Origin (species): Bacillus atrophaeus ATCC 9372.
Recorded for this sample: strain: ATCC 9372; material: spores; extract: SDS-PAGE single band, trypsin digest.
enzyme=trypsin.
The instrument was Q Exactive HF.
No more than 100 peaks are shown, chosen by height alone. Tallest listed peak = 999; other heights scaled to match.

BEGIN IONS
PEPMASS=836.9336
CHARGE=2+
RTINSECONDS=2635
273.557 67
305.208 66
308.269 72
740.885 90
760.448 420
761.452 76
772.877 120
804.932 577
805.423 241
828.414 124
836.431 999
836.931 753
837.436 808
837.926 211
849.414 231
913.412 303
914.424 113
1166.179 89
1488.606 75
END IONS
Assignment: RPGSM[Oxidation]GPVDPNRVFK, probability 60%; something else, probability 40%
Assignments: [(837.44, "parent(2+)+i"), (836.93, "parent(2+)"), (804.93, "parent-CH4SO(2+)"), (760.45, "y6"), (913.41, "b9"), (828.41, "parent-NH3(2+)"), (761.45, "y6+i")]